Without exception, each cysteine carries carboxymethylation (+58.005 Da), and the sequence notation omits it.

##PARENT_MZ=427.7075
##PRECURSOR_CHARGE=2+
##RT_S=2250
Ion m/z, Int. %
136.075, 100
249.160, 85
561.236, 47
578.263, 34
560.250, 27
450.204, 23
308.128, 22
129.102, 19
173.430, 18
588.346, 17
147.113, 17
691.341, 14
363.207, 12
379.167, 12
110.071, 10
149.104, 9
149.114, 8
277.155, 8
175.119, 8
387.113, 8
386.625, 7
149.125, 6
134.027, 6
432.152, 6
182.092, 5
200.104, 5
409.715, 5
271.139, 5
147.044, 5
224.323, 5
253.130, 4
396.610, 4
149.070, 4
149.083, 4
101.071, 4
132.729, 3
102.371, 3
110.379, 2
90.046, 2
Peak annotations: y1 147.11; y2 308.13; y3 379.17; y4 450.20; y5 578.26; y6 691.34; b2 277.16; y1-H2O 129.10; y5-NH3 561.24; a2 249.16; int(QA) 200.10; int(QAA) 271.14; int(QAAC) 432.15; Imm-Q 101.07; Imm-Y 136.08
Best match: YIQAACK
ID confidence: 0.99
Mods: only the fixed ones
Formula: C37H59N9O12S
Calculated mass: 853.4004 Da
Share of listed intensity explained: 69%
Bond coverage: 6 of 6
Observed mass: 853.400 Da
Order not shown by the fragments: none

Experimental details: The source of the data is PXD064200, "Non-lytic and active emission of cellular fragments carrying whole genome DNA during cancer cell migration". The sample under study is from Mus musculus. The sample was digested using trypsin. Data acquired on Orbitrap Fusion.